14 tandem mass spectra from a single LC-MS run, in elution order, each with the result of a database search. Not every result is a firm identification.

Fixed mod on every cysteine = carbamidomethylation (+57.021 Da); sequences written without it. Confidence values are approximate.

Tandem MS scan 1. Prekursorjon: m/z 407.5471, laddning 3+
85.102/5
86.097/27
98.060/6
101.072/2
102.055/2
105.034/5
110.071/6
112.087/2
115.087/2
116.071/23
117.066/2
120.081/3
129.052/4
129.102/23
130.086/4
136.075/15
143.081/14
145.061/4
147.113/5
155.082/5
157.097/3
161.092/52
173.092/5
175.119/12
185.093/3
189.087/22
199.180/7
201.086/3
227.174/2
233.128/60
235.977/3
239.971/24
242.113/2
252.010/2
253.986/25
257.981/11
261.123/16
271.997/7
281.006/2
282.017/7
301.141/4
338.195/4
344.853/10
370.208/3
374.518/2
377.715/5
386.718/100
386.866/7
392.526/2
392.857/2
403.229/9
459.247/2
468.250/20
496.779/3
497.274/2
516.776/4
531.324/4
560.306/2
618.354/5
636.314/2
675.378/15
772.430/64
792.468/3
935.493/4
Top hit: TSPYPGSKVER (prob. 99%)
Monoisotopic mass: 1219.6197 Da | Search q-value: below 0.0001 | Neutral mass: 1219.619 Da
Annotation: [(386.718, "y7(2+)"), (772.430, "y7"), (233.128, "int. PY-CO"), (161.092, "a2"), (189.087, "b2"), (468.250, "y8(2+)"), (261.123, "int. PY"), (675.378, "y6"), (136.075, "Y immonium"), (175.119, "y1"), (344.853, "y9(3+)"), (403.229, "y3"), (377.715, "y7-H2O(2+)"), (155.082, "int. PG"), (618.354, "y5"), (935.493, "y8"), (145.061, "int. GS"), (516.776, "y9(2+)"), (338.195, "y6(2+)"), (531.324, "y4"), (157.097, "int. SP-CO"), (370.208, "int. PGSK"), (185.093, "int. SP"), (102.055, "E immonium"), (242.113, "int. PGS"), (112.087, "R-NH3 immonium"), (117.066, "int. GS-CO")]

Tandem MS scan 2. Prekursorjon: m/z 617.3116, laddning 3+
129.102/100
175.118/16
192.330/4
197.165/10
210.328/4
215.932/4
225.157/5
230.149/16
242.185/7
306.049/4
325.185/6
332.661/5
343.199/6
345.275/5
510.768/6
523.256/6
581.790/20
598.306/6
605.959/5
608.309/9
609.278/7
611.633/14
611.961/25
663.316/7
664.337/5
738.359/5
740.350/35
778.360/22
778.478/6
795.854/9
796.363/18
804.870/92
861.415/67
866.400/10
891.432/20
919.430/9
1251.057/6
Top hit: KLESTESRSSFSQHAR (prob. 90%)
Monoisotopic mass: 1848.9078 Da | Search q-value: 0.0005 | Neutral mass: 1848.913 Da
Annotation: [(804.870, "y14(2+)"), (861.415, "y15(2+)"), (740.350, "y13(2+)"), (581.790, "y10(2+)"), (796.363, "y14-NH3(2+)"), (175.118, "y1"), (611.633, "precursor-NH3(3+)"), (919.430, "y8"), (795.854, "y14-H2O(2+)"), (242.185, "b2"), (598.306, "y5"), (225.157, "b2-NH3")]

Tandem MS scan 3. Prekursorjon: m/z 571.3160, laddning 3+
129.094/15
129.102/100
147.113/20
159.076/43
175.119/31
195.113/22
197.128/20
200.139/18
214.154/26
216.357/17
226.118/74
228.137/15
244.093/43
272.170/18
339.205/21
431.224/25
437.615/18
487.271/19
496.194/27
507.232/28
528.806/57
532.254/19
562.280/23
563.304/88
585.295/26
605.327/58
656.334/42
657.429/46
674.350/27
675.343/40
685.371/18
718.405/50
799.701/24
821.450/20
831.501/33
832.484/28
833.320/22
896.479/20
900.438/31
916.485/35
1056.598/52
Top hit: ASGKSPQPQLLSNKEK (prob. 90%)
Monoisotopic mass: 1710.9264 Da | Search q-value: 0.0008 | Neutral mass: 1710.926 Da
Annotation: [(129.102, "y1-H2O"), (605.327, "y5"), (528.806, "y9(2+)"), (1056.598, "y9"), (718.405, "y6"), (159.076, "b2"), (656.334, "b7"), (831.501, "y7"), (431.224, "b5"), (339.205, "int. PQL"), (147.113, "y1")]

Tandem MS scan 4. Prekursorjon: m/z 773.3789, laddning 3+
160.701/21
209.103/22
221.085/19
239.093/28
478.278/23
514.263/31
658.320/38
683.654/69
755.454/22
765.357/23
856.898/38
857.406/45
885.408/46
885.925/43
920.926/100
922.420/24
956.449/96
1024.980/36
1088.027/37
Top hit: GLVHAAGPGQDSGSQAGSPPTRDR (prob. 90%)
Monoisotopic mass: 2317.1159 Da | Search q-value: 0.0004 | Neutral mass: 2317.115 Da
Annotation: [(920.926, "y19(2+)"), (956.449, "y20(2+)"), (683.654, "y21(3+)"), (885.408, "y18(2+)"), (857.406, "y17(2+) isotope"), (856.898, "y17(2+)"), (658.320, "y13(2+)"), (1024.980, "y21(2+)"), (478.278, "b5"), (209.103, "int. HA")]

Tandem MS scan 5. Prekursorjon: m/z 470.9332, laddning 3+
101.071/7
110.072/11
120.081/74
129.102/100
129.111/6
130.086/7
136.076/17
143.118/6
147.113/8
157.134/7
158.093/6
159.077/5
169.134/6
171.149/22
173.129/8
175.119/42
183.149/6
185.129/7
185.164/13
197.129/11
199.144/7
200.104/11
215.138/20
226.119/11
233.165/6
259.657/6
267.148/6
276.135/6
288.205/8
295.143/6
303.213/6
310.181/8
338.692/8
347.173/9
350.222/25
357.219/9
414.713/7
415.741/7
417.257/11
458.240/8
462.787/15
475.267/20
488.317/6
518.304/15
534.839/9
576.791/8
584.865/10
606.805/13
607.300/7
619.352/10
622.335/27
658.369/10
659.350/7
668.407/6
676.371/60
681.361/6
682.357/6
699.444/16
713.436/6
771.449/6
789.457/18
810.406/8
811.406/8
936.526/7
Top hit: KAQFFLGTTNKR (prob. 99%)
Monoisotopic mass: 1409.7779 Da | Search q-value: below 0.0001 | Neutral mass: 1409.778 Da
Annotation: [(120.081, "F immonium"), (676.371, "y6"), (175.119, "y1"), (622.335, "b5"), (475.267, "b4"), (789.457, "y7"), (518.304, "y4"), (200.104, "int. AQ"), (417.257, "y3"), (658.369, "y6-H2O"), (619.352, "y5"), (347.173, "int. AQF"), (310.181, "y5(2+)"), (338.692, "y6(2+)"), (458.240, "b4-NH3"), (101.071, "Q immonium"), (936.526, "y8"), (659.350, "y6-NH3"), (158.093, "y1-NH3"), (303.213, "y2"), (259.657, "y4(2+)"), (276.135, "int. QF"), (771.449, "y7-H2O"), (295.143, "int. FF"), (267.148, "int. FF-CO"), (159.077, "int. GT")]

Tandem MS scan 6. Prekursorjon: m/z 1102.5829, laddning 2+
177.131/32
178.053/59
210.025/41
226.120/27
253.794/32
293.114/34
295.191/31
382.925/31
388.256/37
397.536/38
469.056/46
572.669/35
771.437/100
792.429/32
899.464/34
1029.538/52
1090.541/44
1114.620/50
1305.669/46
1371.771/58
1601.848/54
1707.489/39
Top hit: ISSVSEVMKESKQPASQLQK (prob. 90%)
Monoisotopic mass: 2203.1518 Da | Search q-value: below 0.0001 | Neutral mass: 2203.151 Da
Annotation: [(771.437, "y7"), (1371.771, "y12"), (1601.848, "b15"), (1029.538, "b19(2+)"), (1114.620, "y10"), (1305.669, "b12"), (1090.541, "b10"), (388.256, "y3"), (792.429, "y14-H2O(2+)"), (226.120, "int. QP")]

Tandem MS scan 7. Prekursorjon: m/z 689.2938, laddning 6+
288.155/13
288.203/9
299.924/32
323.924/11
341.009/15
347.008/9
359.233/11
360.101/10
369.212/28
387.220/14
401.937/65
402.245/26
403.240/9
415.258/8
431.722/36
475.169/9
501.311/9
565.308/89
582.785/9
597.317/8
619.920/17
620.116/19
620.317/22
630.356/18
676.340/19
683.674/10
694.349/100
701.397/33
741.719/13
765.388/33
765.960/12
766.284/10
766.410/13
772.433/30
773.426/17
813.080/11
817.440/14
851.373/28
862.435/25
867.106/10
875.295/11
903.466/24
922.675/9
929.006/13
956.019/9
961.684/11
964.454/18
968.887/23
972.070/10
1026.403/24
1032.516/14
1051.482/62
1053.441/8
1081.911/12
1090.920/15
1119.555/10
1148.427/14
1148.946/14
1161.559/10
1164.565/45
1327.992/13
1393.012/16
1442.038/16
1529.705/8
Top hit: SVTVVEDDEDEDGDDLLHHHHGSHCSSSGDPAEYNLR (prob. 60%)
Neutral mass: 4129.719 Da
Annotation: [(694.349, "y5"), (565.308, "y4"), (431.722, "y7(2+)"), (765.388, "y6"), (369.212, "b4-H2O"), (402.245, "y3"), (862.435, "y7"), (676.340, "y5-H2O"), (387.220, "b4"), (288.155, "b3"), (360.101, "int. EDD"), (288.203, "y2"), (597.317, "b6-H2O")]

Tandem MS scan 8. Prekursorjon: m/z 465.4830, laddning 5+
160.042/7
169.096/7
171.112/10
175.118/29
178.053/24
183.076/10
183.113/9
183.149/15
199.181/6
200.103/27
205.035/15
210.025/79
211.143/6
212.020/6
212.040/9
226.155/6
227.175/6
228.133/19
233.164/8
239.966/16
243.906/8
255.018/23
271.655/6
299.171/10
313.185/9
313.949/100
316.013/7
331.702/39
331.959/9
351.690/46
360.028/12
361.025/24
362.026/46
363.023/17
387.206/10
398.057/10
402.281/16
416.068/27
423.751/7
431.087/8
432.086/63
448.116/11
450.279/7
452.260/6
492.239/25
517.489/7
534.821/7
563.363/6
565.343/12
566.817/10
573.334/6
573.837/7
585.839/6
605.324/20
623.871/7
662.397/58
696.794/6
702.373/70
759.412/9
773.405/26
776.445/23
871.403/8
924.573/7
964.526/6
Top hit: VAQILKEPKVAASVLNPYVKR (prob. 90%)
Monoisotopic mass: 2322.3787 Da | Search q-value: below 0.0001 | Neutral mass: 2322.379 Da
Annotation: [(662.397, "y5"), (331.702, "y5(2+)"), (175.118, "y1"), (776.445, "y6"), (402.281, "y3"), (565.343, "y4"), (299.171, "b3"), (171.112, "b2"), (759.412, "y6-NH3"), (573.837, "y10(2+)")]

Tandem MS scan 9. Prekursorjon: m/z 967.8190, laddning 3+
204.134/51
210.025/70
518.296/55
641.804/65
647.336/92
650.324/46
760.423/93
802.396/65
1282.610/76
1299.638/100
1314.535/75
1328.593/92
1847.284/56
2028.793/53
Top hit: QAALKSHYADVDPENQNFLLESNLGK (prob. 60%)
Neutral mass: 2900.435 Da
Annotation: [(1299.638, "b12"), (760.423, "y7"), (647.336, "y6"), (1282.610, "b12-NH3"), (641.804, "b12-NH3(2+)"), (518.296, "y5"), (204.134, "y2"), (650.324, "b12(2+)")]

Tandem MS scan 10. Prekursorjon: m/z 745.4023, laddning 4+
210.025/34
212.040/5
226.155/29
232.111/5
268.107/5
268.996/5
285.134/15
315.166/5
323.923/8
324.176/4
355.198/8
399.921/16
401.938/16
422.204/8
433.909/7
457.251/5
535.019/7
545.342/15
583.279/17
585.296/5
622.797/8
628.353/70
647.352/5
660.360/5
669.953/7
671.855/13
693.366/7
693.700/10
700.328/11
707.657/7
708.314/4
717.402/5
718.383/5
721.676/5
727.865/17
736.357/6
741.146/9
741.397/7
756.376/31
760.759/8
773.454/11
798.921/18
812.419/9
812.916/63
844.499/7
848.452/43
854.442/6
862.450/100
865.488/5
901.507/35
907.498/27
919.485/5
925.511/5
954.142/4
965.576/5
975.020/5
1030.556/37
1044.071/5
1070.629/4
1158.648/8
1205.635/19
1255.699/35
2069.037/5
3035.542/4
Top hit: RLEGEDSARETPIGLVPKEGALDLSGLR (prob. 99%)
Monoisotopic mass: 2977.5833 Da | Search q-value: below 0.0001 | Neutral mass: 2977.580 Da
Annotation: [(862.450, "b16(2+)"), (628.353, "y12(2+)"), (812.916, "b15(2+)"), (1030.556, "y10"), (1255.699, "y12"), (901.507, "y9"), (756.376, "b14(2+)"), (226.155, "int. PK"), (727.865, "b13(2+)"), (545.342, "y5"), (773.454, "y7"), (700.328, "b6"), (693.700, "b19(3+) isotope"), (741.146, "precursor-NH3(4+)"), (622.797, "b11(2+)"), (1158.648, "y11"), (355.198, "int. PKE"), (693.366, "b19(3+)"), (844.499, "y8"), (741.397, "precursor-NH3(4+) isotope"), (585.296, "b5"), (660.360, "y6"), (315.166, "int. KEG"), (975.020, "b18(2+)")]

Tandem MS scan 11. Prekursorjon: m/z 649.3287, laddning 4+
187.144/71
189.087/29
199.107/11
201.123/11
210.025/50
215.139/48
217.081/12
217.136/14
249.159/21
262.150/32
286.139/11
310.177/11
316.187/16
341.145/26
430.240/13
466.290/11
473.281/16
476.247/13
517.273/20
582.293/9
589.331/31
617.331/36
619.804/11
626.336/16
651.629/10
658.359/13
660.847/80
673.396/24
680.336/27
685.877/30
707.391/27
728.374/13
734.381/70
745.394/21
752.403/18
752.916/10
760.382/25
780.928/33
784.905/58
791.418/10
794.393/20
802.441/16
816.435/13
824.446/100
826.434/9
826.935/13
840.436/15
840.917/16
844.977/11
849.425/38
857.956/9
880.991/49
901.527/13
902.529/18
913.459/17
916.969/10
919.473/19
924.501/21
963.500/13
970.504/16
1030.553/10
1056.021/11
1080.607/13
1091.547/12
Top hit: TLTPAGDLQETFSGMDQVRLMKR (prob. 90%)
Monoisotopic mass: 2593.2992 Da | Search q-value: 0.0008 | Neutral mass: 2593.286 Da
Annotation: [(660.847, "y11(2+)"), (187.144, "a2"), (734.381, "y12(2+)"), (784.905, "y13(2+)"), (215.139, "b2"), (849.425, "y14(2+)"), (617.331, "y10(2+)"), (341.145, "int. PAGD"), (760.382, "y20(3+)"), (913.459, "y15(2+)"), (316.187, "b3"), (840.917, "y14-NH3(2+)"), (1091.547, "y19(2+)"), (286.139, "int. GDL"), (1056.021, "y18(2+)")]

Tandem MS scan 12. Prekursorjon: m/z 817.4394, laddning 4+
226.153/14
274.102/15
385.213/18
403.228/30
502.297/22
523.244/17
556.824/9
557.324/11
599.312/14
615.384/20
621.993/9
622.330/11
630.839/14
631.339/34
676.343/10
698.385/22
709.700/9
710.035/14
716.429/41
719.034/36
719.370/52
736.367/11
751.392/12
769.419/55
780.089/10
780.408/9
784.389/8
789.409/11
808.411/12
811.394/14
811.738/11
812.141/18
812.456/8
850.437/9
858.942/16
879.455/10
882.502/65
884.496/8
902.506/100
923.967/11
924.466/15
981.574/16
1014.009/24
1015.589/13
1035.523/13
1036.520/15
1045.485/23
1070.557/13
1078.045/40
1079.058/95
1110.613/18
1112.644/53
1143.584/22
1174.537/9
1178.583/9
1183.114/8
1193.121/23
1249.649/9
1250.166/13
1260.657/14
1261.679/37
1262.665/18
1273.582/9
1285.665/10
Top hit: KVGAENVAIVEPSERHFYQPIWTLVGAGAK (prob. 99%)
Monoisotopic mass: 3265.7248 Da | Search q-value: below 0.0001 | Neutral mass: 3265.728 Da
Annotation: [(902.506, "y9"), (1079.058, "y19(2+)"), (882.502, "b9"), (769.419, "b8"), (1112.644, "y11"), (719.370, "b19(3+) isotope"), (716.429, "y8"), (1078.045, "b19(2+)"), (719.034, "b19(3+)"), (403.228, "y5"), (1014.009, "b18(2+)"), (1193.121, "y21(2+)"), (502.297, "y6"), (698.385, "b7"), (1143.584, "y20(2+)"), (615.384, "y7"), (1110.613, "b11"), (385.213, "b8(2+)"), (981.574, "b10"), (924.466, "b17-NH3(2+) isotope"), (599.312, "b6"), (1015.589, "y10"), (1070.557, "y19-NH3(2+)"), (751.392, "b20(3+)"), (622.330, "b17(3+) isotope"), (923.967, "b17-NH3(2+)"), (557.324, "y11(2+) isotope"), (676.343, "b18(3+)"), (850.437, "b16-NH3(2+)"), (1249.649, "y22(2+)"), (556.824, "y11(2+)"), (621.993, "b17(3+)"), (884.496, "y9-H2O"), (1183.114, "b21(2+)")]

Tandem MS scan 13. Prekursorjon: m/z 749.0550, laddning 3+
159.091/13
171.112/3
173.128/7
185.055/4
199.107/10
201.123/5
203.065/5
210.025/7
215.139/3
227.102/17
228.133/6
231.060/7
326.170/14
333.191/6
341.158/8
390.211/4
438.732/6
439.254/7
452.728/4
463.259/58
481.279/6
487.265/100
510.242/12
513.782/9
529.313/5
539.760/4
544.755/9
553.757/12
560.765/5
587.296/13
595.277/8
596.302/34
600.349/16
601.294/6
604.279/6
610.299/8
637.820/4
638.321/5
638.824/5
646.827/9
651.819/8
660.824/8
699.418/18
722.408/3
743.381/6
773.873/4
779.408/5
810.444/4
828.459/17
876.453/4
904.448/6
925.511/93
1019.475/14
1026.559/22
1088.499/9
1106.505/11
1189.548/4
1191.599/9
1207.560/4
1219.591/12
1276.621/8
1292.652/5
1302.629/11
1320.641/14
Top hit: DDFKRELDSITPEVLPGWK (prob. 99%)
Monoisotopic mass: 2244.1426 Da | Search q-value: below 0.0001 | Neutral mass: 2244.143 Da
Annotation: [(487.265, "y4"), (925.511, "y8"), (463.259, "y8(2+)"), (1026.559, "y9"), (699.418, "y6"), (828.459, "y7"), (227.102, "int. PE"), (600.349, "y5"), (1019.475, "b8"), (326.170, "int. PEV"), (1320.641, "b11"), (159.091, "W immonium"), (1219.591, "b10"), (553.757, "b9(2+)"), (510.242, "b8(2+)"), (1106.505, "b9"), (1302.629, "b11-H2O"), (199.107, "int. TP"), (544.755, "b9-H2O(2+)"), (513.782, "y9(2+)"), (1088.499, "b9-H2O"), (1191.599, "a10"), (651.819, "b11-H2O(2+)"), (660.824, "b11(2+)"), (610.299, "b10(2+)"), (341.158, "int. PGW"), (173.128, "int. SI-CO"), (231.060, "b2"), (439.254, "int. PEVL"), (743.381, "precursor-NH3(3+)"), (904.448, "b7"), (601.294, "b10-H2O(2+)"), (333.191, "y2"), (1292.652, "a11"), (203.065, "a2"), (201.123, "int. SI"), (452.728, "b7(2+)"), (773.873, "b13(2+)"), (810.444, "y7-H2O"), (390.211, "y3"), (876.453, "a7"), (215.139, "int. IT"), (171.112, "int. TP-CO")]

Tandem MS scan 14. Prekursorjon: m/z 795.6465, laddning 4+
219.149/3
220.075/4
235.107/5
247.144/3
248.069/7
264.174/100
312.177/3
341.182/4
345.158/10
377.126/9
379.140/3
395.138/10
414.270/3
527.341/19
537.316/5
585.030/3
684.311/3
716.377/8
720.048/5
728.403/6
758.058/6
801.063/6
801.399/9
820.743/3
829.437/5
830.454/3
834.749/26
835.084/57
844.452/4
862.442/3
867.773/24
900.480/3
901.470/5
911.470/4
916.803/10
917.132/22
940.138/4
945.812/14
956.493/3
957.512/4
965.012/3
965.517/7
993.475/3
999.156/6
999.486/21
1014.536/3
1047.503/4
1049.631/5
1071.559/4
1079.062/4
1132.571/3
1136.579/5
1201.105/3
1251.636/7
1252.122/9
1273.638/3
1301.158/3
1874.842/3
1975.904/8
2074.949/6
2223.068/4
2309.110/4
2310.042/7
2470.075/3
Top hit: ALCSFVTEDEVEWMRQAGLLTTDPRVR (prob. 99%)
Monoisotopic mass: 3178.5540 Da | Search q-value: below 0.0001 | Neutral mass: 3178.557 Da
Annotation: [(264.174, "y4(2+)"), (835.084, "y21(3+) isotope"), (834.749, "y21(3+)"), (867.773, "y22(3+)"), (917.132, "y23(3+) isotope"), (527.341, "y4"), (945.812, "y24(3+)"), (916.803, "y23(3+)"), (395.138, "int. CSF"), (345.158, "b3"), (801.399, "y20(3+) isotope"), (377.126, "int. CSF-H2O"), (1251.636, "y21(2+)"), (248.069, "int. CS"), (965.517, "y16(2+) isotope"), (758.058, "y19(3+)"), (999.156, "y25(3+)"), (801.063, "y20(3+)"), (235.107, "int. SF"), (1136.579, "y19(2+)"), (1079.062, "y18(2+)"), (844.452, "y7"), (220.075, "int. CS-CO"), (900.480, "y15(2+)"), (1201.105, "y20(2+)"), (1014.536, "y17(2+)"), (965.012, "y16(2+)"), (219.149, "int. FV-CO"), (247.144, "int. FV"), (956.493, "y16-NH3(2+)"), (1301.158, "y22(2+)")]

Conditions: Organisms in this study: Homo sapiens and Mus musculus. For digestion, trypsin was used. Source instrument: Q Exactive.